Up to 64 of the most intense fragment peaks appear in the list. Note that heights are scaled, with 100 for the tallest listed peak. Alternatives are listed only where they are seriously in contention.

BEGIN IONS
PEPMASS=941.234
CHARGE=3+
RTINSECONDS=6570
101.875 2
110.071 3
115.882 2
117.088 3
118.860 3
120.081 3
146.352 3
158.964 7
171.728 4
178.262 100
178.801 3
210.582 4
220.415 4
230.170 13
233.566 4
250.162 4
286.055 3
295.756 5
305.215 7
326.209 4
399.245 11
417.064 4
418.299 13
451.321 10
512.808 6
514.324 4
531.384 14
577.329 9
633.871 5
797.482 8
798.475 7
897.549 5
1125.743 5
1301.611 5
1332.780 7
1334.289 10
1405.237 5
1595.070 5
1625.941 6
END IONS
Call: (tmtpro)-LLHEVQELTTEVEK(tmtpro)IK(tmtpro)
Assignment confidence: firm
Close rivals: none close
Explained intensity: 28% | Backbone bonds with an ion: 8 of 15 | Protein: Dynactin subunit 2 (Dctn2, Q99KJ8) | Protein positions: 106-121 | Order not fixed by the main ion series: H3-E4, V5-Q6, T9-V12, E13-I15
Explained peaks: 110.071 immonium H, 305.215 tag ion, 399.245 b4^2, 418.299 b1, 451.321 y1, 512.808 b6^2, 531.384 b2, 577.329 b7^2, 633.871 b8^2, 797.482 b4, 1125.743 y4

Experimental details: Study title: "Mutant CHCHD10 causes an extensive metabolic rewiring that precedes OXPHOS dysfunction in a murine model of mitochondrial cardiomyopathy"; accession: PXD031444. Biological source: Mus musculus. The sample: material: heart. The protease used was trypsin. Data were collected with HCD fragmentation on Orbitrap Fusion Lumos.